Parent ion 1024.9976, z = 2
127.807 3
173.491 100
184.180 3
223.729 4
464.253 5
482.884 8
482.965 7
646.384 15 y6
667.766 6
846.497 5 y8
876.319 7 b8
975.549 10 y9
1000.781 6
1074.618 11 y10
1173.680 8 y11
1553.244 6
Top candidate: DSDSQDEVVVESLPTTSIK - probable, 90%
Modifications: none
Formula: C85H141N21O37
Calculated mass: 2047.9797 Da
Precursor error: +0.5 ppm
Intensity explained: 27%
Bond coverage: 5 of 18
Observed mass: 2047.981 Da
Order not shown by the fragments: D1-V8, S12-L13, P14-K19

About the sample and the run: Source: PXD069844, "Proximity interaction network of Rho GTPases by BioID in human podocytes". The sample derives from Homo sapiens. Sample details: material: immortalized podocytes, streptavidin pulldown; treatment: BioID bait Rac1; genotype: wild type. Proteins were cut into peptides with trypsin. MS/MS acquired on Orbitrap Fusion.